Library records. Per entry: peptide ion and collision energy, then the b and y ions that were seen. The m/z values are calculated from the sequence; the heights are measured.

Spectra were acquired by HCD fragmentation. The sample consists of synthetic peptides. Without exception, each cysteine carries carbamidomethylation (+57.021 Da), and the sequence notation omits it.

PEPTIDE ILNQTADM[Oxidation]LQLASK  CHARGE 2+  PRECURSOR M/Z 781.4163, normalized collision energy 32
	147.113:340 "y1"
	227.175:1000 "b2"
	234.145:950 "y2"
	305.182:910 "y3"
	341.218:400 "b3"
	418.266:810 "y4"
	469.277:120 "b4"
	546.325:380 "y5"
	570.325:140 "b5"
	611.311:60 "y11^2"
	641.362:30 "b6"
	659.409:290 "y6"
	668.332:40 "y12^2"
	724.874:30 "y13^2"
	806.444:300 "y7"
	903.424:80 "b8"
	921.471:570 "y8"
	992.508:750 "y9"
	1016.508:30 "b9"
	1093.556:880 "y10"
	1144.567:50 "b10"
	1221.614:170 "y11"
	1335.657:300 "y12"

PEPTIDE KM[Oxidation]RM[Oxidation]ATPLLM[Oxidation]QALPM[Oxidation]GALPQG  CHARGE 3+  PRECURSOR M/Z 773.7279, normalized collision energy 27
	204.098:60 "y2"
	301.151:1000 "y3"
	414.235:40 "y4"
	710.859:40 "b12^2"
	767.401:140 "b13^2"
	786.381:20 "y8"
	917.956:30 "b16^2"
	953.474:130 "b17^2"
	1010.017:380 "b18^2"
	1533.795:30 "b13"

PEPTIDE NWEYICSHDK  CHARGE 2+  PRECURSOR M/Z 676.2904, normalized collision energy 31
	147.113:80 "y1"
	262.140:100 "y2"
	301.130:550 "b2"
	399.199:160 "y3"
	430.172:410 "b3"
	461.708:50 "y7^2"
	486.231:200 "y4"
	593.235:70 "b4"
	619.269:80 "y9^2"
	646.261:470 "y5"
	759.345:500 "y6"
	922.409:910 "y7"
	1051.451:1000 "y8"

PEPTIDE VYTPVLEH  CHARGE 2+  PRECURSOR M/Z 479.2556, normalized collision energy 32
	156.077:850 "y1"
	263.139:800 "b2"
	285.119:460 "y2"
	297.666:500 "y5^2"
	364.187:130 "b3"
	398.203:640 "y3"
	461.239:50 "b4"
	497.272:310 "y4"
	594.325:1000 "y5"
	695.372:580 "y6"
	858.436:100 "y7"

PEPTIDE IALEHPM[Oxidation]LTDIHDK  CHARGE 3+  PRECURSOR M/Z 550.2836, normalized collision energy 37
	147.113:287 "y1"
	185.128:915 "b2"
	256.645:11 "y4^2"
	262.140:958 "y2"
	298.213:32 "b3"
	399.199:1000 "y3"
	404.705:21 "b7^2"
	511.771:96 "b9^2"
	512.283:936 "y4"
	543.268:372 "y9^2"
	564.314:53 "b5"
	611.798:287 "y10^2"
	627.310:223 "y5"
	676.319:74 "y11^2"
	728.357:223 "y6"
	732.861:181 "y12^2"
	768.380:426 "y13^2"
	808.402:53 "b7"
	841.441:245 "y7"
	988.477:85 "y8"
	1022.534:500 "b9"
	1085.530:585 "y9"
	1137.561:234 "b10"
	1222.589:21 "y10"

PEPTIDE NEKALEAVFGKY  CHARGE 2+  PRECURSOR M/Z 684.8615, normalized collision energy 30
	182.081:140 "y1"
	244.093:90 "b2"
	310.176:210 "y2"
	367.198:260 "y3"
	443.225:120 "b4"
	514.266:300 "y4"
	556.309:70 "b5"
	563.319:180 "y10^2"
	613.334:120 "y5"
	627.840:90 "y11^2"
	685.352:1000 "b6"
	756.389:110 "b7"
	813.414:100 "y7"
	855.457:190 "b8"
	926.498:180 "y8"
	997.535:300 "y9"
	1002.525:100 "b9"
	1059.547:60 "b10"
	1125.630:100 "y10"

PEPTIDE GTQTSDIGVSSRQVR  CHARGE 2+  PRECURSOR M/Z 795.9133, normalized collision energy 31
	175.119:120 "y1"
	274.187:10 "y2"
	287.135:20 "b3"
	388.183:30 "b4"
	402.246:30 "y3"
	444.754:20 "y8^2"
	501.296:1000 "y9^2"
	558.810:20 "y10^2"
	590.242:20 "b6"
	602.326:20 "y11^2"
	652.849:30 "y12^2"
	703.326:20 "b7"
	716.879:20 "y13^2"
	732.411:20 "y6"
	888.501:30 "y8"
	1001.585:20 "y9"
	1116.612:10 "y10"
	1189.581:10 "b12"
	1416.708:50 "b14"

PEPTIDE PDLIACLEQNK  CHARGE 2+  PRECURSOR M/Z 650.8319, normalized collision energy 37
	147.113:60 "y1"
	213.087:1000 "b2"
	261.156:110 "y2"
	326.171:610 "b3"
	389.214:70 "y3"
	439.255:40 "b4"
	510.292:20 "b5"
	518.257:110 "y4"
	631.341:80 "y5"
	670.323:20 "b6"
	791.372:130 "y6"
	862.409:320 "y7"
	975.493:110 "y8"
	1088.577:50 "y9"
	1203.604:50 "y10"

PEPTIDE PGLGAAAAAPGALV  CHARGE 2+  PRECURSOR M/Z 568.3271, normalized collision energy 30
	118.086:210 "y1"
	155.081:150 "b2"
	231.170:430 "y2"
	268.166:50 "b3"
	325.187:30 "b4"
	396.224:90 "b5"
	456.282:450 "y5"
	467.261:160 "b6"
	527.319:110 "y6"
	538.298:160 "b7"
	609.336:330 "b8"
	680.373:810 "b9"
	777.425:30 "b10"
	834.447:510 "b11"
	905.484:1000 "b12"
	1018.568:130 "b13"

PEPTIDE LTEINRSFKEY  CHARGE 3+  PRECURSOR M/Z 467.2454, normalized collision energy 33
	182.081:1000 "y1"
	215.139:696 "b2"
	311.124:116 "y2"
	344.182:58 "b3"
	439.219:261 "y3"
	472.235:116 "y7^2"
	528.777:420 "y8^2"
	586.287:14 "y4"
	593.299:594 "y9^2"
	643.822:841 "y10^2"
	829.420:87 "y6"
	943.463:333 "y7"
	1056.547:290 "y8"
	1185.590:29 "y9"

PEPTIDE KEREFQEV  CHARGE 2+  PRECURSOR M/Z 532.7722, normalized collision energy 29
	118.086:446 "y1"
	247.129:31 "y2"
	345.682:62 "b5^2"
	375.187:46 "y3"
	409.711:446 "b6^2"
	474.233:1000 "b7^2"
	543.289:46 "b4"
	690.357:215 "b5"
	807.400:123 "y6"
	818.416:385 "b6"
	936.442:200 "y7"
	947.458:139 "b7"

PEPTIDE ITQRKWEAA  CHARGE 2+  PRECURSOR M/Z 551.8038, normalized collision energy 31
	161.092:190 "y2"
	215.139:280 "b2"
	290.135:50 "y3"
	407.240:210 "b6^2"
	444.738:140 "y7^2"
	471.761:840 "b7^2"
	476.214:50 "y4"
	495.262:1000 "y8^2"
	499.299:110 "b4"
	507.280:740 "b8^2"
	604.309:60 "y5"
	627.394:350 "b5"
	760.410:100 "y6"
	813.473:240 "b6"
	888.469:340 "y7"
	942.516:190 "b7"
	989.516:300 "y8"